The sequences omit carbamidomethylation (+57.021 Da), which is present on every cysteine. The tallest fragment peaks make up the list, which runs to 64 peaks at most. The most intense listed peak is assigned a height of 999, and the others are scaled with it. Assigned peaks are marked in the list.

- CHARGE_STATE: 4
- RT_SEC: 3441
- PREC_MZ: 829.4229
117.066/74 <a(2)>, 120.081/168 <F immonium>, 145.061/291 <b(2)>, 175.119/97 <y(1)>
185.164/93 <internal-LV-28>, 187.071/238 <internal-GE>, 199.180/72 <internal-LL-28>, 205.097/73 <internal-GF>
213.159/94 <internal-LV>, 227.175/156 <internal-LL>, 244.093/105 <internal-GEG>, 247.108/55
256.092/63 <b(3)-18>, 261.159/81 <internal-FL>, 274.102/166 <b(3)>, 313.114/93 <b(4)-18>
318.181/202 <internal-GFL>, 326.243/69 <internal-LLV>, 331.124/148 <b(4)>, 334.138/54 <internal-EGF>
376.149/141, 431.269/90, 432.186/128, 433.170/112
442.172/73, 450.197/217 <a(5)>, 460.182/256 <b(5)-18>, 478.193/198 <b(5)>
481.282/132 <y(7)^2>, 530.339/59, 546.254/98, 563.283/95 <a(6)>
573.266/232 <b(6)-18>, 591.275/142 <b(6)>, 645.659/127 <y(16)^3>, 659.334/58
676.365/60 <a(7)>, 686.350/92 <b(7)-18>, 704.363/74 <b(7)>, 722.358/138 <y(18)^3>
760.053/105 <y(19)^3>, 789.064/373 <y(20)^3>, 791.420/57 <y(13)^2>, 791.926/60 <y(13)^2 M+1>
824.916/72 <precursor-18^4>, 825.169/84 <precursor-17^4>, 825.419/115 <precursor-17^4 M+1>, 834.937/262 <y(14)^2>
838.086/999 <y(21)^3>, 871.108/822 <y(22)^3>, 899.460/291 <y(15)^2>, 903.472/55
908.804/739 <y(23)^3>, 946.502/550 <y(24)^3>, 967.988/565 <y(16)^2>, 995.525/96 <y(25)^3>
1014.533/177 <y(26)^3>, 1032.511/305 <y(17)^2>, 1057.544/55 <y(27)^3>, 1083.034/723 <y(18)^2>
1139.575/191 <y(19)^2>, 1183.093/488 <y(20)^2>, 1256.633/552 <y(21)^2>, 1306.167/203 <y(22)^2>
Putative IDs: {"SGEGFLLVFSITEHESFTATAEFREQILR": 0.99}
Mods: none
Elemental formula: C150H228N38O47
Calculated monoisotopic mass: 3313.6619 Da
Intensity explained: 93%
Source protein: Ras-related protein Ral-B (RALB, P11234)
Species: Homo sapiens

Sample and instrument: This one is from Homo sapiens. Digestion: trypsin. Method used for fragmentation: HCD.